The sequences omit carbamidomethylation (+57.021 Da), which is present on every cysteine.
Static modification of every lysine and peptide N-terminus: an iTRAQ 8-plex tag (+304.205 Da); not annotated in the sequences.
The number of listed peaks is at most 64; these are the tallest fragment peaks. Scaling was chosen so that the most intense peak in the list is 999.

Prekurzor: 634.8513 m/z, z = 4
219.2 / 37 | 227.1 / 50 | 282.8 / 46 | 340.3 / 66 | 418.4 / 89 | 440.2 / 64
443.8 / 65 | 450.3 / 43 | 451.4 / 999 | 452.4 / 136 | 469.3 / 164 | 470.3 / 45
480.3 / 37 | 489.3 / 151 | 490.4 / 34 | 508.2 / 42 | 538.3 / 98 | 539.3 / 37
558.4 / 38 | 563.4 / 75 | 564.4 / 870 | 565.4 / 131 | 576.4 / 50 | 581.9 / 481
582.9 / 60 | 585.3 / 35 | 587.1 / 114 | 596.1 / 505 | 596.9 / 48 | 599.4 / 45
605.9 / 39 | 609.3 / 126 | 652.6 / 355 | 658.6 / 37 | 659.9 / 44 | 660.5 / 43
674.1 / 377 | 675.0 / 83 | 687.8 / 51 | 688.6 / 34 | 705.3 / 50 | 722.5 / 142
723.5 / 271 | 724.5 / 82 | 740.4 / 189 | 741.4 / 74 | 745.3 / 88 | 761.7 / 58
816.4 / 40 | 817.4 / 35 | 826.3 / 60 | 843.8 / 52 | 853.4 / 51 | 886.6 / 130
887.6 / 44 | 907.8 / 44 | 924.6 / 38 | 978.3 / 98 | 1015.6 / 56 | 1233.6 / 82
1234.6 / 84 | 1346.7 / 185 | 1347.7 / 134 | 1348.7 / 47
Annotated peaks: 451.4 (y1 +K); 564.4 (y2 +I); 282.8 (y2++); 722.5 (y4 +SA); 596.1 (y8++); 652.6 (y9++ +I); 761.7 (y11++ +M(+15.99)A); 418.4 (b1 +L); 489.3 (b2 +A); 576.4 (b3 +S); 723.5 (b4 +F); 886.6 (b5 +Y); 1015.6 (b6 +E); 581.9 (b7++ +M(+15.99)); 1233.6 (b8 +A); 1346.7 (b9 +I); 674.1 (b9++); 587.1 (y8-H2O++); 558.4 (b3-H2O); 978.3 (b15-H2O++); 452.4 (y1 isotope); 490.4 (b2 isotope); 565.4 (y2 isotope); 724.5 (b4 isotope); 887.6 (b5 isotope); 1347.7 (b9 isotope)
Candidates:
  LASFYEM(+15.99)AIPEIESAIK, 99%
Modified residues: oxidation on M7
Molecular formula: C102[13C]14H186N24[15N]2O34S
Theoretical neutral mass: 2535.3756 Da
Mass error: +0.2 ppm
Source protein: Activating signal cointegrator 1 complex subunit 2 (Ascc2, A0A8I6ANY1)
Residues: 279-295

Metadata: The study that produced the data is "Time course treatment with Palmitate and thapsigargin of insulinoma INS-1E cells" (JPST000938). Sample source (organism): Rattus rattus. Conditions of this sample: material: INS-1E insulinoma cells; strain: INS-1E. Protease used: trypsin. The mass spectrometer used was LTQ Orbitrap Velos, with CID as the fragmentation method. MS2 resolution: low (0.5 m/z tolerance).